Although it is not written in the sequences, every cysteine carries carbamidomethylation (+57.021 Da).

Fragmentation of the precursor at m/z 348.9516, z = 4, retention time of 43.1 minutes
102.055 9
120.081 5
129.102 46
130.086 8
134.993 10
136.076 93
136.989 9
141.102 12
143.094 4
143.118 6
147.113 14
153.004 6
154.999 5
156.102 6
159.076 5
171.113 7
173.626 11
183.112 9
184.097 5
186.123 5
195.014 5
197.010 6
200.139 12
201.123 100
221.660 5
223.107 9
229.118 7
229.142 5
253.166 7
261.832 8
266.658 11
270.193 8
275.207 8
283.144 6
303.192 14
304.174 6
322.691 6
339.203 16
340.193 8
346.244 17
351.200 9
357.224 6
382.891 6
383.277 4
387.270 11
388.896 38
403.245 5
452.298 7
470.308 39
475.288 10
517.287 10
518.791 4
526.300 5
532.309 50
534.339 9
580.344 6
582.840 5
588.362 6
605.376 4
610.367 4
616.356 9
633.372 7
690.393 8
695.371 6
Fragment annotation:
- 147.113: y1
- 275.207: y2
- 346.244: y3
- 173.626: y3++
- 475.288: y4
- 532.309: y5
- 266.658: y5++
- 695.371: y6
- 526.300: y9++
- 351.200: y9+++
- 582.840: y10++
- 388.896: y10+++
- 229.118: b2
- 129.102: y1-H2O
- 130.086: y1-NH3
- 229.142: y4-H2O++
- 517.287: y9-H2O++
- 201.123: a2
- 200.139: internal-AK
- 270.193: internal-LR
- 357.224: internal-RLS
- 383.277: internal-LLR
- 470.308: internal-LRLS
- 102.055: imm. E
- 136.076: imm. Y
Peptide call: DLLRLSYGEAKK (confidence 0.99)
Mass error: +0.0 ppm | Share of listed intensity explained: 66% | Backbone bonds with an ion: 8 of 11 | Observed mass: 1391.777 Da | Order not fixed by the main ion series: D1-L2, R4-S6

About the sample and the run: The sample material stems from Homo sapiens. Sample details: strain: HEK-293T; material: cells. Digestion of the proteins employed trypsin. Instrument: Q Exactive, HCD.